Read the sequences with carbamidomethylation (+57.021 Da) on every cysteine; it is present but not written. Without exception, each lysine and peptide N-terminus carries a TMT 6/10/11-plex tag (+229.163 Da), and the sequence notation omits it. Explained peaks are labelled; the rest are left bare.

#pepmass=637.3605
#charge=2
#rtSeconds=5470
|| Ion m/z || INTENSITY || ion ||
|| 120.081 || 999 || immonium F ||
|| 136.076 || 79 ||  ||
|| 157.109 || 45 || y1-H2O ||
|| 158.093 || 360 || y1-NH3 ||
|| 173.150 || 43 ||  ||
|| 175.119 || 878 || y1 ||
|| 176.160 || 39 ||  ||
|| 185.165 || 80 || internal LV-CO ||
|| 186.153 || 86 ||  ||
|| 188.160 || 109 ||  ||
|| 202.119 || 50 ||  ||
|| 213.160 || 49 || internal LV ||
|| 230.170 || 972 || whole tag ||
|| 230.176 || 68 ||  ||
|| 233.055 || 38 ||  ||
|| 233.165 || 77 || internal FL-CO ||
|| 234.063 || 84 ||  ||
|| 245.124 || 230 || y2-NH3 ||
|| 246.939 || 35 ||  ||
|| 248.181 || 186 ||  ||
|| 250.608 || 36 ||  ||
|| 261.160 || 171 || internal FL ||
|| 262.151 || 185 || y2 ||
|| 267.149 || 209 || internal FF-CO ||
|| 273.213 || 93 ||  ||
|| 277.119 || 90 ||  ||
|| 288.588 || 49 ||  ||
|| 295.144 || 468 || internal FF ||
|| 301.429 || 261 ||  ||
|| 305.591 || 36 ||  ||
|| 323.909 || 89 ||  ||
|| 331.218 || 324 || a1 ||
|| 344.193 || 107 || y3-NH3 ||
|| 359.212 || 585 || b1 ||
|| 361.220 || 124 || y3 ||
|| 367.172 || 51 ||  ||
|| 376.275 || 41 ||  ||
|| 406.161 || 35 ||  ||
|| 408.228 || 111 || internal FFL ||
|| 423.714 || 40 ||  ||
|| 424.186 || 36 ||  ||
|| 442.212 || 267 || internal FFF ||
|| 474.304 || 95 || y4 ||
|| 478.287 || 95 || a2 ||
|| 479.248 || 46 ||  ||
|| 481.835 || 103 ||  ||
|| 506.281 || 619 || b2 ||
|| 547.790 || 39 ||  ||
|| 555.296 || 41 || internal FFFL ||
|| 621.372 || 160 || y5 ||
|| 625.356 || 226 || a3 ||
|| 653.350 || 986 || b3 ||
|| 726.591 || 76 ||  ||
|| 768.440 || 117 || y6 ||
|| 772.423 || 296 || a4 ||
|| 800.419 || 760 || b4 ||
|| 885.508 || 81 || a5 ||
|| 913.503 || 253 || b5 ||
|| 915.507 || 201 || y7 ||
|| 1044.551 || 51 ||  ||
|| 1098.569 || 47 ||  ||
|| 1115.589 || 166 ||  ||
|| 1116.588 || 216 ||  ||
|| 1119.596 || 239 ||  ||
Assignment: EFFFLVSR
Match confidence: 99%
Modified residues: only the fixed ones | Elemental formula: C60[13C]4H93N12[15N]O14 | Calculated mass: 1272.7069 Da | Error: -0.4 ppm | Explained intensity: 79% | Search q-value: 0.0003 | Organism: Mus musculus | Measured neutral mass: 1272.706 Da | Order taken from the database: none

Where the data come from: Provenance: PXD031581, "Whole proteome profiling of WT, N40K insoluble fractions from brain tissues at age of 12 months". The sample analysed here came from Mus musculus. Sample details: run type: fraction series; material: hippocampus; time: 12 months of age; extract: RIPA-insoluble fraction (8 M urea, 2% SDS); tmt mix: wild type and N40K transgenic; fraction: 34. enzyme=trypsin. Acquisition: HCD on Q Exactive HF.